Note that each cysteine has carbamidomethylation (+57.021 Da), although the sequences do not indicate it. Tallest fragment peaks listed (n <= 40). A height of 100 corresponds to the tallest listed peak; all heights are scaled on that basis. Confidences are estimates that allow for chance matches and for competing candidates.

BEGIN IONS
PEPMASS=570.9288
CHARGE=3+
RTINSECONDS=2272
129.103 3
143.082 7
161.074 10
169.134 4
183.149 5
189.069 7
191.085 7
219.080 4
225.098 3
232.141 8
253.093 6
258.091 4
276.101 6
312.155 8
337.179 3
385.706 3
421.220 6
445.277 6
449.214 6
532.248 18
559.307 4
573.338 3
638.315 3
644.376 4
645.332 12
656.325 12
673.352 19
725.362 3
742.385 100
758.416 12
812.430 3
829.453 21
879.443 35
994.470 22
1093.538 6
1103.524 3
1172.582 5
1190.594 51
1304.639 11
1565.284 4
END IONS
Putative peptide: GMSMNPVDHPLGGGEGR, 0.98
Formula: C69H111N23O24S2 | Calculated monoisotopic mass: 1709.7614 Da | Precursor error: +1.9 ppm | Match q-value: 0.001 | Precursor neutral mass: 1709.765 Da | Residues whose order the peaks leave open: G1-M2, G12-E15, G16-R17
Peak labels:
m/z 161.074: a2
m/z 189.069: b2
m/z 191.085: internal MS-CO
m/z 219.080: internal MS
m/z 225.098: internal DH-CO
m/z 232.141: y2
m/z 253.093: internal DH
m/z 258.091: b3-H2O
m/z 276.101: b3
m/z 312.155: internal PVD
m/z 449.214: internal PVDH
m/z 532.248: y6
m/z 645.332: y7
m/z 725.362: y8-NH3
m/z 742.385: y8
m/z 879.443: y9
m/z 994.470: y10
m/z 1093.538: y11
m/z 1172.582: y12-H2O
m/z 1190.594: y12
m/z 1304.639: y13

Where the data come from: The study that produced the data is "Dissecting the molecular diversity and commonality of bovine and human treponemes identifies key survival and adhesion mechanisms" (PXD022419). Proteolytic enzyme: trypsin. Acquisition instrument: Q Exactive.